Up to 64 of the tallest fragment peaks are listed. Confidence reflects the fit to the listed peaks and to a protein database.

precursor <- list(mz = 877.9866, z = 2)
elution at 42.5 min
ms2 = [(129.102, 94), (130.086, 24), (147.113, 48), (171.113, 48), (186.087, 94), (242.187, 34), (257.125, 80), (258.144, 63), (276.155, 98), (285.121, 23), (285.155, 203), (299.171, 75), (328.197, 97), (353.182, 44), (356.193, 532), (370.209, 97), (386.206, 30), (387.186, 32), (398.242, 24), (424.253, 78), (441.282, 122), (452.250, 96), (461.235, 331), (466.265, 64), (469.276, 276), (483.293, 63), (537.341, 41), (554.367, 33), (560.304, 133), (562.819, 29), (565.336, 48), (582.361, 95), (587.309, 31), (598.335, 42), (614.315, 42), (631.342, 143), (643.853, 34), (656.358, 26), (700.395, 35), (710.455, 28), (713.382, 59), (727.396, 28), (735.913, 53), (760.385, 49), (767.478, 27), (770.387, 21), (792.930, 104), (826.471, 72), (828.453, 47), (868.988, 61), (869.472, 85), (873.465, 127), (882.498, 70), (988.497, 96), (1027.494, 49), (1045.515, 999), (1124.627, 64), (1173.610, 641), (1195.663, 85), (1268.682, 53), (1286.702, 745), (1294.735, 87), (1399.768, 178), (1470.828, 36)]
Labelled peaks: y1-H2O at 129.102, y1-NH3 at 130.086, y1 at 147.113, b2 at 171.113, internal AN at 186.087, internal LK at 242.187, internal ANA at 257.125, y2-H2O at 258.144, y2 at 276.155, b3 at 285.155, internal NAI at 299.171, a4 at 328.197, b4 at 356.193, internal ANAI at 370.209, y3-H2O at 386.206, y3-NH3 at 387.186, a5 at 441.282, b5-NH3 at 452.250, y4 at 461.235, b5 at 469.276, a6 at 554.367, y5 at 560.304, b11++ at 562.819, b6-NH3 at 565.336, b6 at 582.361, y11++ at 587.309, b12++ at 598.335, y6-NH3 at 614.315, y6 at 631.342, y12++ at 643.853, y13++ at 700.395, b7 at 710.455, y14-NH3++ at 727.396, y14++ at 735.913, y7 at 760.385, b8 at 767.478, y15++ at 792.930, y16++ at 828.453, parent-H2O++ at 868.988, parent-NH3++ at 869.472, y8 at 873.465, b9 at 882.498, y9 at 988.497, y10-H2O at 1027.494, y10 at 1045.515, b11 at 1124.627, y11 at 1173.610, b12 at 1195.663, y12-H2O at 1268.682, y12 at 1286.702, b13 at 1294.735, y13 at 1399.768, y14 at 1470.828
Peptide: VANAILKGDLEAVGQEK, 99%
PTMs: none
Chemical formula: C76H131N21O26
Monoisotopic mass: 1753.9574 Da
Protein: Oxysterol-binding protein (SMACR_04218, A0A8S8ZQZ7)
Residues: 313-329
Species: Sordaria macrospora
Observed mass: 1753.959 Da

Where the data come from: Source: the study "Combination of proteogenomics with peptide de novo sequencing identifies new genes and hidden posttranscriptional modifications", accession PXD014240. Sample species: Sordaria macrospora. Conditions of this sample: strain: R19027 (wild type); genotype: wild type; genome: PRJNA391581; material: mycelium; time: 7 days; medium: BMM liquid medium; method: trypsin digestion, pH 8. Enzyme: trypsin.